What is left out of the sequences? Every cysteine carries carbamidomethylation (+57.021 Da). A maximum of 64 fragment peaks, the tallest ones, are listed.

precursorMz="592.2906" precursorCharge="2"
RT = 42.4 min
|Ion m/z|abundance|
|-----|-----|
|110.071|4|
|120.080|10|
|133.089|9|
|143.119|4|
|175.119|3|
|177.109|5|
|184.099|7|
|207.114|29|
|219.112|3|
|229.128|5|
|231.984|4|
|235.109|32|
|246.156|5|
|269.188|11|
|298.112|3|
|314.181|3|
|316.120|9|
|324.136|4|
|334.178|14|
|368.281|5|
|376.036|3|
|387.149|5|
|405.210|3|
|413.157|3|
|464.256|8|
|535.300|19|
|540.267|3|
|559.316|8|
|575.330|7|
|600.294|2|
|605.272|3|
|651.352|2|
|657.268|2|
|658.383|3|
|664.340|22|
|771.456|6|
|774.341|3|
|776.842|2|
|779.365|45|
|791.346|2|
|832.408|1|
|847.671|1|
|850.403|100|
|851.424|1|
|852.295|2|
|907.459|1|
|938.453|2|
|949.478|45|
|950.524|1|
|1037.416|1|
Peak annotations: 850.403 -> y8, 779.365 -> y7, 949.478 -> y9, 235.109 -> b2, 207.114 -> a2, 664.340 -> y6, 535.300 -> y5, 334.178 -> b3, 120.080 -> imm(F), 464.256 -> y4, 229.128 -> y2-NH3, 387.149 -> int. ADEA, 246.156 -> y2, 405.210 -> b4, 175.119 -> y1, 219.112 -> int. AF, 540.267 -> y10-NH3^2, 791.346 -> b8, 832.408 -> y8-H2O
Best hit: SFVADEAAFAR - very high
Calculated monoisotopic mass: 1182.5669 Da; Intensity explained: 74%; Observed mass: 1182.567 Da

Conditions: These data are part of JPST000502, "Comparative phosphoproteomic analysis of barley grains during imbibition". Recorded for this sample: organism: Hordeum vulgare; strain: Golden Promise; material: embryo; extract: phosphopeptide enrichment (HAMMOC, titania). The digestion used trypsin. Data were collected on TripleTOF 5600.